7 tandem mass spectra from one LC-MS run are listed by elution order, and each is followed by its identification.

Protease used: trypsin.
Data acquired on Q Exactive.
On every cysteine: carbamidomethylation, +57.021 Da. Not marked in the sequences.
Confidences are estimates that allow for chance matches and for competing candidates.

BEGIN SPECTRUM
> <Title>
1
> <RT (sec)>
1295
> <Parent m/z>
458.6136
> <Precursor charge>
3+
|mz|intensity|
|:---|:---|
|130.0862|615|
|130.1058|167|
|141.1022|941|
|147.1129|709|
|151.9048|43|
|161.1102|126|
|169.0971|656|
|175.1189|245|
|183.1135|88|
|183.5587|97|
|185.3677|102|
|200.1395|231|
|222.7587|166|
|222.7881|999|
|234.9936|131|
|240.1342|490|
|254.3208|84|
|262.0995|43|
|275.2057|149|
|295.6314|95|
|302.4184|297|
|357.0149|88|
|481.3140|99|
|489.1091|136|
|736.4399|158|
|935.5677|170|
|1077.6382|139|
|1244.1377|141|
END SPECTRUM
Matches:
1) AKPAAAKGQYLKK | 0.99
Elemental formula: C63H108N18O16 | Bonds covered: 6 of 12 | Neutral mass: 1372.819 Da | Residues whose order the peaks leave open: A1-K2, A6-K7, G8-L11
Assignments: y1-NH3 (130.09); y1 (147.11); b2-NH3 (183.11); b2 (200.14); int PAA (240.13); y2 (275.21); y6 (736.44); y8 (935.57); y10 (1077.64)

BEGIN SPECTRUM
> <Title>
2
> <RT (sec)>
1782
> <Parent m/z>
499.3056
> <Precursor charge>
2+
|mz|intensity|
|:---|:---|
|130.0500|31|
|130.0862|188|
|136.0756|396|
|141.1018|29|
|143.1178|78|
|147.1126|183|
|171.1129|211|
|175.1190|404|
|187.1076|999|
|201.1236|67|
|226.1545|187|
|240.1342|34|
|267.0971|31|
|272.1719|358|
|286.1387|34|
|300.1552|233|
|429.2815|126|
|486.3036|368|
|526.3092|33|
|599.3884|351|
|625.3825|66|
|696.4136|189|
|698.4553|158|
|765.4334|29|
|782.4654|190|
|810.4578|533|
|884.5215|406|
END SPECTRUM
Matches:
1) IGEVIGPKGK | 0.99
Elemental formula: C45H80N12O13 | Bonds covered: 7 of 9 | Neutral mass: 996.597 Da | Residues whose order the peaks leave open: P7-G9
Assignments: y1-NH3 (130.09); a2 (143.12); y1 (147.11); b2 (171.11); y2-NH3 (187.11); int PK (226.15); int GEV (286.14); b3 (300.16); y4 (429.28); y5 (486.30); y6 (599.39); y7 (698.46); y9 (884.52)

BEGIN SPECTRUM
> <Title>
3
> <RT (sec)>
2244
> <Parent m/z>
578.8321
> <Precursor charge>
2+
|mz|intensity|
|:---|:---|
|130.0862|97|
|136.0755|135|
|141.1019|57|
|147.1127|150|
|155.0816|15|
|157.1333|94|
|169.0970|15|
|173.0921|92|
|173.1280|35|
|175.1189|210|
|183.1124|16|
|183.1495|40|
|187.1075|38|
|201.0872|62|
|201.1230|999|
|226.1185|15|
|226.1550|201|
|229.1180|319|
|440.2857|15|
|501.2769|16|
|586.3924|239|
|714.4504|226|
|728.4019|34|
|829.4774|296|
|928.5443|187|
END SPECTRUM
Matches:
1) DIVDGAPKTIK | 0.99
Elemental formula: C51H89N13O17 | Bonds covered: 5 of 10 | Neutral mass: 1155.650 Da | Residues whose order the peaks leave open: D1-I2, G5-A6, P7-I10
Assignments: y1-NH3 (130.09); int AP-CO (141.10); y1 (147.11); int AP (169.10); a2 (201.12); int GAP (226.12); int PK (226.16); b2 (229.12); int PKTI (440.29); y5 (586.39); y7 (714.45); y8 (829.48); y9 (928.54)

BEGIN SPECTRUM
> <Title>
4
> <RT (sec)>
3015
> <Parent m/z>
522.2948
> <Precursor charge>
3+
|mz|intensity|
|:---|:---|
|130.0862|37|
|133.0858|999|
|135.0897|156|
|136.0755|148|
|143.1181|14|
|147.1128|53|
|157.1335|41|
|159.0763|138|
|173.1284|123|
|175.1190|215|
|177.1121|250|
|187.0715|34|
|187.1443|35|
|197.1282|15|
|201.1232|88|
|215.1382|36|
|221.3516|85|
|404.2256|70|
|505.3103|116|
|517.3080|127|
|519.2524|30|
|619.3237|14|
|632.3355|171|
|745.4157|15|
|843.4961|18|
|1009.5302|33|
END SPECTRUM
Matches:
1) DALKKYTLDLTQR | 0.99
Elemental formula: C69H117N19O22 | Bonds covered: 7 of 12 | Neutral mass: 1563.863 Da | Residues whose order the peaks leave open: D1-A2, L3-K5, Y6-T7, T11-Q12
Assignments: imm Y (136.08); a2 (159.08); y1 (175.12); b2 (187.07); y3 (404.23); y4 (517.31); y5 (632.34); y6 (745.42); y8 (1009.53)

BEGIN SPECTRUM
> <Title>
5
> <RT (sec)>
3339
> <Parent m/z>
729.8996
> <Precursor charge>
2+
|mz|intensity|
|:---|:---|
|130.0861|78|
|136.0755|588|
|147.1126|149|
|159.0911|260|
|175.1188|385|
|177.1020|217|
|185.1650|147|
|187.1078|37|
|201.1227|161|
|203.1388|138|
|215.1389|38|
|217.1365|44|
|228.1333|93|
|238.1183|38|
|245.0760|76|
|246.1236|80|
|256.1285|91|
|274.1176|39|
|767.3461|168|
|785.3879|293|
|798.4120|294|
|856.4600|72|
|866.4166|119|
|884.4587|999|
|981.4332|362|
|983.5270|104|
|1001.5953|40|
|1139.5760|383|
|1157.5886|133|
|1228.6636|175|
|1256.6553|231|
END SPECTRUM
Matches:
1) EGGRTVGAGVVSSVIA | 0.90
Elemental formula: C61H107N19O22 | Bonds covered: 5 of 15 | Neutral mass: 1457.785 Da | Residues whose order the peaks leave open: E1-G9, I15-A16
Assignments: y2 (203.14); int VGA (228.13); b9 (785.39); a10 (856.46); b10 (884.46); b11 (983.53); b13-H2O (1139.58); b13 (1157.59); a14 (1228.66); b14 (1256.66)

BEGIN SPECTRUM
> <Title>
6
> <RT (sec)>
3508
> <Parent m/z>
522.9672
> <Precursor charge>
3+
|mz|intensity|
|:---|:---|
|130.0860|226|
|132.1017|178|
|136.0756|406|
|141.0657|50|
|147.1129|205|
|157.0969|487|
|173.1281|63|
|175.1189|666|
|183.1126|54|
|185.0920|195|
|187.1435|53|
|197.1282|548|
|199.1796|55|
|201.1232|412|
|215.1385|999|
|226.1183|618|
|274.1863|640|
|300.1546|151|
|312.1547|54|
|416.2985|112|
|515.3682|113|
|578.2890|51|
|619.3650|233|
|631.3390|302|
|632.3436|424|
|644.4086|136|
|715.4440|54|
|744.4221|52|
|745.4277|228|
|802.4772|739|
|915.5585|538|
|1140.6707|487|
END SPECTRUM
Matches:
1) ELSPPQISAEVLRK | 0.99
Elemental formula: C69H119N19O22 | Bonds covered: 9 of 13 | Neutral mass: 1565.880 Da | Residues whose order the peaks leave open: E1-S3, P5-Q6, L12-R13
Assignments: y1-NH3 (130.09); y1 (147.11); int SP-CO (157.10); int LS-CO (173.13); int LS-H2O (183.11); int SP (185.09); int LS (201.12); a2 (215.14); int PQ (226.12); int AEV (300.15); b3-H2O (312.15); y3 (416.30); y4 (515.37); y11++ (619.37); y5 (644.41); y6 (715.44); y7 (802.48); y8 (915.56); y10 (1140.67)

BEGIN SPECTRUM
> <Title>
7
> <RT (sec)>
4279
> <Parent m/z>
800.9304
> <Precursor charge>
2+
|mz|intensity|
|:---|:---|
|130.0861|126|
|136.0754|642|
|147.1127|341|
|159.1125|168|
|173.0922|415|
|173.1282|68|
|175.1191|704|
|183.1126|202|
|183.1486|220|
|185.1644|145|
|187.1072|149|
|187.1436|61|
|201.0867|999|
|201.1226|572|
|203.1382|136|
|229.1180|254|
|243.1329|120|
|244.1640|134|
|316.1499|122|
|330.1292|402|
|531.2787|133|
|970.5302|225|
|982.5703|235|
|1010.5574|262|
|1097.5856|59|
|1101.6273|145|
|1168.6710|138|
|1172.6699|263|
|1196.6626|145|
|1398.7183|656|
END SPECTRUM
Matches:
1) AEEVAALRGISVSDLA | 0.99
Elemental formula: C68H117N19O25 | Bonds covered: 8 of 15 | Neutral mass: 1599.846 Da | Residues whose order the peaks leave open: A1-E2, A6-I10, S13-D14, L15-A16
Assignments: int SV-CO (159.11); a2 (173.09); int IS-CO (173.13); int IS-H2O (183.11); int SV (187.11); b2 (201.09); int IS (201.12); y2 (203.14); int EV (229.12); int SDL (316.15); b3 (330.13); a10 (982.57); b10 (1010.56); b11 (1097.59); y11 (1101.63); a12 (1168.67); y12 (1172.67); b12 (1196.66); b14 (1398.72)